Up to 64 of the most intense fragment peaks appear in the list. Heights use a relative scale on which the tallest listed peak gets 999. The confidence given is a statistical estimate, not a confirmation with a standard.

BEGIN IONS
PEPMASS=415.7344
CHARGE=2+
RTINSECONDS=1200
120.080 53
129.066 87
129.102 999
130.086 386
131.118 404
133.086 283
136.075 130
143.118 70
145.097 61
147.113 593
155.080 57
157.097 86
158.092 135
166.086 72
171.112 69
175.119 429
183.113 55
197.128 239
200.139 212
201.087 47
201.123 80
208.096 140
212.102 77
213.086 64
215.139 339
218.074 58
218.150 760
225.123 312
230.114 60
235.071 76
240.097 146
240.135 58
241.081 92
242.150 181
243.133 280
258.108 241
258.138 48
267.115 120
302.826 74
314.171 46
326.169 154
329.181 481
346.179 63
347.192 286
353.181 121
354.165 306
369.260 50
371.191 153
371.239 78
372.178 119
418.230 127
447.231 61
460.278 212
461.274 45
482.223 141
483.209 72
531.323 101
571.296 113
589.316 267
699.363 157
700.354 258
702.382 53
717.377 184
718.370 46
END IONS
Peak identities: 129.102 = y1-18, 130.086 = y1-17, 147.113 = y1, 200.139 = y2-18, 201.087 = int EA, 201.123 = y2-17, 215.139 = int EI-28, 218.150 = y2, 225.123 = b2-17, 230.114 = int QE-28, 240.097 = int QE-18, 242.150 = b2, 243.133 = int EI, 258.108 = int QE, 314.171 = int IEA, 329.181 = y3-18, 347.192 = y3, 353.181 = b3-18, 354.165 = b3-17, 371.191 = b3, 372.178 = int EIE, 460.278 = y4, 589.316 = y5, 699.363 = y6-18, 700.354 = y6-17, 717.377 = y6
Hits:
  IQEIEAK (99%)
Mods: none
Elemental formula: C36H63N9O13
Calculated monoisotopic mass: 829.4545 Da
Error: -0.3 ppm
Explained intensity: 64%
Backbone bonds with an ion: 6 of 6
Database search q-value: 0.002
From protein: Transcription elongation factor GreA (greA, B4F2B0)
Precursor neutral mass: 829.454 Da
Residues the ladder does not order: none

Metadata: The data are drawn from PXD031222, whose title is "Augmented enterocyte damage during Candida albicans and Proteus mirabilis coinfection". Species in the dataset: Candida albicans and Proteus mirabilis HI4320. Recorded for this sample: strain: HI4320; medium: KBM cell culture medium; treatment: none (unconditioned medium); time: 5 h. Proteins were subjected to digestion with trypsin. The measurements were made on Q Exactive HF.